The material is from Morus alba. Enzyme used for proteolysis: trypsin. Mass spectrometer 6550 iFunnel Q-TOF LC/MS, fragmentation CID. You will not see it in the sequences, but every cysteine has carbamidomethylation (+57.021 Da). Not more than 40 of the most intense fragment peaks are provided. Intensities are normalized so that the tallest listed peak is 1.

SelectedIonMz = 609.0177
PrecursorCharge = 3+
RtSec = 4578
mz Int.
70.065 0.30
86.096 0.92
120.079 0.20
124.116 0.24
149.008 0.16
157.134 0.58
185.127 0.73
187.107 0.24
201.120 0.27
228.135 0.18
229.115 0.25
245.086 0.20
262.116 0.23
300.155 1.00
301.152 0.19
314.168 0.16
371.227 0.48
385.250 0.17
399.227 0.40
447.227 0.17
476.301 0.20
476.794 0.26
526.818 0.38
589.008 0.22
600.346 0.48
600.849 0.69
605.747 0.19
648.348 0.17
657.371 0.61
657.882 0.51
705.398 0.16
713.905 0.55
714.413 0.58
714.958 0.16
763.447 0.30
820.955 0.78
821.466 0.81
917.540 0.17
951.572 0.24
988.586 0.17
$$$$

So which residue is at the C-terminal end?
R, that is, arginine.

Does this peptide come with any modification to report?
No, none.

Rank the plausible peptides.
ALDVLNFTPLNNKPIR
Probability correct: 99%
Lower-ranked matches: none in contention

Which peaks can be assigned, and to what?
m/z 70.065: immonium P
m/z 86.096: immonium L/I
m/z 120.079: immonium F
m/z 157.134: a2
m/z 185.127: b2
m/z 228.135: int(LN)
m/z 262.116: int(NF)
m/z 300.155: b3
m/z 371.227: y6^2
m/z 385.250: y3
m/z 399.227: b4
m/z 526.818: y9^2
m/z 600.346: y10^2
m/z 600.849: y10^2 isotope
m/z 657.371: y11^2
m/z 705.398: y12-NH3^2
m/z 713.905: y12^2
m/z 714.413: y12^2 isotope
m/z 763.447: y13^2
m/z 820.955: y14^2
m/z 951.572: y8